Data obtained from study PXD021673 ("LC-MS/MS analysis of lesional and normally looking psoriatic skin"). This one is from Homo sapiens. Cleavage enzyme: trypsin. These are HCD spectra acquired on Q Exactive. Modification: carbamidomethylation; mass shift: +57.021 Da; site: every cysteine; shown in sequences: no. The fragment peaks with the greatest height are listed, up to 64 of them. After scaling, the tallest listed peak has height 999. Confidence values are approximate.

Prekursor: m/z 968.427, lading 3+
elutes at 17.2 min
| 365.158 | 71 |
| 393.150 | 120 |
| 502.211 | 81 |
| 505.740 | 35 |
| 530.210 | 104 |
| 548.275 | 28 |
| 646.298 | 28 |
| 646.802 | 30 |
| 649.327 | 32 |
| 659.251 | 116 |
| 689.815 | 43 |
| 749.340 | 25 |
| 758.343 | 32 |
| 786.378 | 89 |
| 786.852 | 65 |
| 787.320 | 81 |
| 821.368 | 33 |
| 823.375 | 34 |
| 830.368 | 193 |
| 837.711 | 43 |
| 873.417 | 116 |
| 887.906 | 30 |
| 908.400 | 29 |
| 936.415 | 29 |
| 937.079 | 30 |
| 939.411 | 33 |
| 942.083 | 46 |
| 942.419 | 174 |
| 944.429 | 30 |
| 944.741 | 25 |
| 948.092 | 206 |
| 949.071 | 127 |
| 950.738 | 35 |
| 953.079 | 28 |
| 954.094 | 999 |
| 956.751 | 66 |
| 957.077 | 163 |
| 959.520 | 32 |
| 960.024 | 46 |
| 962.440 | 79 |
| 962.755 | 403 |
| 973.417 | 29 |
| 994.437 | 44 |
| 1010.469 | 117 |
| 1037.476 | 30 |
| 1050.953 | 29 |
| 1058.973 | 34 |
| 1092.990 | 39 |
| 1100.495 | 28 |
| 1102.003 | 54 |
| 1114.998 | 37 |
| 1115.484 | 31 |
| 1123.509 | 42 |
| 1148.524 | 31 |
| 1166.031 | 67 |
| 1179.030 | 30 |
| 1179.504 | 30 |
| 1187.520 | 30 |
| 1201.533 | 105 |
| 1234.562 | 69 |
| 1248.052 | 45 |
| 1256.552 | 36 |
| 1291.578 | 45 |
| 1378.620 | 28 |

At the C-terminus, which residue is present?
Arginine (R).

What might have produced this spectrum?
[Gln->pyro-Glu]-QGSHHEQSVDRSGHSGSHHSHTTSQGR, probability 99%

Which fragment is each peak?
365.158 is a4, 393.150 is b4, 502.211 is a5, 505.740 is y9^2+, 530.210 is b5, 548.275 is y5, 646.298 is y12^2+, 646.802 is y12^2+ iso1, 649.327 is y6, 659.251 is b6, 689.815 is y13^2+, 749.340 is y14-H2O^2+, 758.343 is y14^2+, 786.378 is y7, 786.852 is y15^2+, 787.320 is b7, 821.368 is y16-H2O^2+, 830.368 is y16^2+, 873.417 is y8, 962.755 is precursor-NH3^3+, 973.417 is b9, 1010.469 is y9, 1058.973 is y20^2+, 1179.030 is y22-NH3^2+, 1187.520 is y22^2+, 1234.562 is y11, 1291.578 is y12, 1378.620 is y13

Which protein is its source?
Filaggrin (FLG, P20930), residues 853 to 879.

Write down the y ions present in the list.
y5, y6, y7, y8, y9, y11, y12, y13, y14, y15, y16, y20 and y22.

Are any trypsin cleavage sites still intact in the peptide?
1, C-terminal to R11.

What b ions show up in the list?
b4, b5, b6, b7 and b9.